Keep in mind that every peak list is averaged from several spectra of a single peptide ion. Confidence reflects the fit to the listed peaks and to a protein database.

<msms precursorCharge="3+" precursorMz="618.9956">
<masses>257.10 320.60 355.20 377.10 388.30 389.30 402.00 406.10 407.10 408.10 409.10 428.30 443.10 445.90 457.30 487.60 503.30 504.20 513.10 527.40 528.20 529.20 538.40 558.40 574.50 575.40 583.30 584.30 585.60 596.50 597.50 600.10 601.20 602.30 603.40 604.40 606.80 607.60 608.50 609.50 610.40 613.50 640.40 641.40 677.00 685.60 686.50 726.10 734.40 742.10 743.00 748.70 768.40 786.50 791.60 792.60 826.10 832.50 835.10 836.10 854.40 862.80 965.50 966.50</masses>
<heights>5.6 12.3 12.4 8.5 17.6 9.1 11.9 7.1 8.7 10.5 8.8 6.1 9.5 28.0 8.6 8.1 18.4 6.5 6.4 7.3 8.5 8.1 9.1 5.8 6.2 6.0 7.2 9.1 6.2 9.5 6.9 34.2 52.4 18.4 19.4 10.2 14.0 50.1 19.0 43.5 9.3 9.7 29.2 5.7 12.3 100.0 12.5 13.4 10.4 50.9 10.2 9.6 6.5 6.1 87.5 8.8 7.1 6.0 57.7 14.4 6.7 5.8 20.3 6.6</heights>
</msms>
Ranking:
* WSVLPRPELHHDVNR (near certain)
PTMs: none
Chemical formula: C83H127N27O22
Matched intensity: 44%
Cleavages seen: 9 of 14
Protein: Attractin (Atrn, Q99J86)
Location: 603-617
Order not shown by the fragments: R6-E8, L9-H10, V13-R15
Ion assignments:
- 685.60: y11^2+
- 791.60: y13^2+
- 835.10: y14^2+
- 742.10: y12^2+
- 640.40: y5
- 445.90: y7^2+
- 965.50: b8
- 503.30: y4
- 388.30: y3
- 355.20: b3-18
- 734.40: b12^2+
- 583.30: b5
- 826.10: y14-18^2+
- 966.50: b8 isotope
- 504.20: y4 isotope
- 641.40: y5 isotope

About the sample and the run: Sample origin: Rattus norvegicus. Fragmentation method: CID. Fragments were measured at unit resolution, so match them within 0.5 m/z.